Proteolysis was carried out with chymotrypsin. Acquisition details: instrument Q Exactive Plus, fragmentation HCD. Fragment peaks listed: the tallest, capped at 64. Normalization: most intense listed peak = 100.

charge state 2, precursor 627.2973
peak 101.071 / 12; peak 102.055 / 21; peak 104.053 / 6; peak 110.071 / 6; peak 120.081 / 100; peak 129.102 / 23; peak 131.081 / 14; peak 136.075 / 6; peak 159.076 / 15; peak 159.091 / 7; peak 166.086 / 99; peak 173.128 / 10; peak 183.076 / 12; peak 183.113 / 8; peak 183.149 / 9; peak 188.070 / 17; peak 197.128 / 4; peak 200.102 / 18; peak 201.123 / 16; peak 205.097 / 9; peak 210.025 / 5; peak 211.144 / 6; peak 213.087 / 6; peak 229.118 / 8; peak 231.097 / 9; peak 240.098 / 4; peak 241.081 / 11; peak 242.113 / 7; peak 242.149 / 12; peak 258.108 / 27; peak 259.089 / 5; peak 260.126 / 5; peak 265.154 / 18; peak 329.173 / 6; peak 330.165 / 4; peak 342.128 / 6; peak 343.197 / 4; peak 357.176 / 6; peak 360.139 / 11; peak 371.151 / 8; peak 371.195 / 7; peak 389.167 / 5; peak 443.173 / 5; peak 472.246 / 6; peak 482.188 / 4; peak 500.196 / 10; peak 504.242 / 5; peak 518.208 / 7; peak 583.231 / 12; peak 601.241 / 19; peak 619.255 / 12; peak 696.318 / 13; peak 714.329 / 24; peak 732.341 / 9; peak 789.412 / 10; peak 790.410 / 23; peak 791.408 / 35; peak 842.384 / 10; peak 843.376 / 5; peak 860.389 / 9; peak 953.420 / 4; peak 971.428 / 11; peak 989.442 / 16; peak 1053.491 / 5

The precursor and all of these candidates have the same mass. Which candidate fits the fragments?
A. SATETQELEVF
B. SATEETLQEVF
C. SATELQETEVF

Candidate B: SATEETLQEVF. The matched b and y ions number 7 for A, 9 for B and 7 for C.

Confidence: almost certain
Explained peaks: 166.086 y1 | 265.154 y2 | 159.076 b2 | 260.126 b3 | 389.167 b4 | 518.208 b5 | 619.255 b6 | 732.341 b7 | 989.442 b9 | 504.242 y4-H2O | 242.113 b3-H2O | 371.151 b4-H2O | 500.196 b5-H2O | 601.241 b6-H2O | 714.329 b7-H2O | 842.384 b8-H2O | 843.376 b8-NH3 | 971.428 b9-H2O | 131.081 a2 | 201.123 int(EV-CO) | 213.087 int(TE-H2O) | 229.118 int(EV) | 231.097 int(TE) | 240.098 int(QE-H2O) | 242.149 int(LQ) | 258.108 int(QE) | 342.128 int(TEE-H2O) | 343.197 int(TLQ) | 357.176 int(QEV) | 360.139 int(TEE) | 101.071 imm(Q) | 102.055 imm(E) | 120.081 imm(F)